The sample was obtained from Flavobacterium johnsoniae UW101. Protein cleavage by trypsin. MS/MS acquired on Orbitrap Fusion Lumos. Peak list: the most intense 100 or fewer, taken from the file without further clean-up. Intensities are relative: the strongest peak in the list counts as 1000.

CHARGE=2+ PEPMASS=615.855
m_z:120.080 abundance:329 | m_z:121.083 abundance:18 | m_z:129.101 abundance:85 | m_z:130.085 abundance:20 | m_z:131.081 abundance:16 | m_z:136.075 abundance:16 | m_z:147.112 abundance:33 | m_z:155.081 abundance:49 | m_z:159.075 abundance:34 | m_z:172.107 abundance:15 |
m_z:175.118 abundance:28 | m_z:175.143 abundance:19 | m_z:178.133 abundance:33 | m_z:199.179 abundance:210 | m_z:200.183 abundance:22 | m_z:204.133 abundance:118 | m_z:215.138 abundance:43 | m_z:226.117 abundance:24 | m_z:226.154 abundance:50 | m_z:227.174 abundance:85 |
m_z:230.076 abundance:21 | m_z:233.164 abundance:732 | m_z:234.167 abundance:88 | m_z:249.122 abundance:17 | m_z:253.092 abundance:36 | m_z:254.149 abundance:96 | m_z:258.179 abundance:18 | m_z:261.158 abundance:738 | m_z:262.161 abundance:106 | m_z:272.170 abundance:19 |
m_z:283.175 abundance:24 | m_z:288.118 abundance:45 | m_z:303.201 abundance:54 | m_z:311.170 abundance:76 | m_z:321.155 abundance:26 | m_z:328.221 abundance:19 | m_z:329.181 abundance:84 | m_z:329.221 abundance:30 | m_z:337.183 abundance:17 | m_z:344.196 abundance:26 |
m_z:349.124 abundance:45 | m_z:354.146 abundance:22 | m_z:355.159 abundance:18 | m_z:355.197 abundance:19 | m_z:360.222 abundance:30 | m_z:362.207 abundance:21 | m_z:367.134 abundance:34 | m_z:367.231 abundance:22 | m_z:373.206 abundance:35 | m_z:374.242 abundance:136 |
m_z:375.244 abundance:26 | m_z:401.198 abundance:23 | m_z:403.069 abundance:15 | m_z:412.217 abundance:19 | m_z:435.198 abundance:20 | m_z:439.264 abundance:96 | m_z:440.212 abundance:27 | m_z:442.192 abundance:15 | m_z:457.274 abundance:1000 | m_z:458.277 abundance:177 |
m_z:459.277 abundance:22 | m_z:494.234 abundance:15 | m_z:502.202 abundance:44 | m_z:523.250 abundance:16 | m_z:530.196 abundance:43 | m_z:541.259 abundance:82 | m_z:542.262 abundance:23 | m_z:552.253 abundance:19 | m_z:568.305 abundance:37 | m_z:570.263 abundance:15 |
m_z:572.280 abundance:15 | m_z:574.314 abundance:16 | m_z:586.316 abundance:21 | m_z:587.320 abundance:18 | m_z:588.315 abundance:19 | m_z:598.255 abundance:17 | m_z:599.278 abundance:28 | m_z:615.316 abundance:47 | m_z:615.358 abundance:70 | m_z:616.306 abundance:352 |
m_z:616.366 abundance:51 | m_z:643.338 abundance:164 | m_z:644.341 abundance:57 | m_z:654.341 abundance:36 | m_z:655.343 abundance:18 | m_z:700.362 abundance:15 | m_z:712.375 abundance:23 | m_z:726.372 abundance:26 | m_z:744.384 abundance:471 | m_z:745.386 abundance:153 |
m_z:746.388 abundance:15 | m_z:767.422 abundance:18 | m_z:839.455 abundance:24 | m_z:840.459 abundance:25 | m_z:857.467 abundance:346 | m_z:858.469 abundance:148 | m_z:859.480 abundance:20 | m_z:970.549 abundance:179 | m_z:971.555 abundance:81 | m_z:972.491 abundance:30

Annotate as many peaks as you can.
y1+ +K at 147.112; y2+ +G at 204.133; y3+ +V at 303.201; y4+ +G at 360.222; y5+ +P at 457.274; y6+ +E at 586.316; y7+ +G at 643.338; y8+ +T at 744.384; y9+ +I at 857.467; y10+ +I at 970.549; b2+ +FL at 261.158; b3+ +I at 374.242; y1-H2O+ at 129.101; y1-NH3+ at 130.085; y6-H2O+ at 568.305; y8-H2O+ at 726.372; y9-H2O+ at 839.455; a2+ at 233.164; TG-CO internal at 131.081; PG internal at 155.081; TG internal at 159.075; LI-CO internal at 199.179; IT internal at 215.138; LI internal at 227.174; PGV internal at 254.149; TGE internal at 288.118; PGVG internal at 311.170; IIT internal at 328.221; ITGE internal at 401.198; imm F at 120.080; imm F M+1 at 121.083; LI-CO internal M+1 at 200.183; a2+ M+1 at 234.167; b2+ M+1 at 262.161; b3+ M+1 at 375.244; y5+ M+1 at 458.277; y5+ M+2 at 459.277; y7+ M+1 at 644.341; y8+ M+1 at 745.386; y8+ M+2 at 746.388; y9-H2O+ M+1 at 840.459; y9+ M+1 at 858.469; y9+ M+2 at 859.480; y10+ M+1 at 971.555

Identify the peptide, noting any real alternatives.
1) FLIITGEPGVGK 99%

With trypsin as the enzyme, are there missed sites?
Zero.

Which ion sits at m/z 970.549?
Ion y10+ is the peak at m/z 970.549: the last 10 residues (IITGEPGVGK), charge 1+.

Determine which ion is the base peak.
The peak at m/z 457.274 is y5+: the last 5 residues (PGVGK), charge 1+.

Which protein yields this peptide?
Novel STAND NTPase 3 domain-containing protein (Fjoh_3532, A5FE28), residues 198 to 209.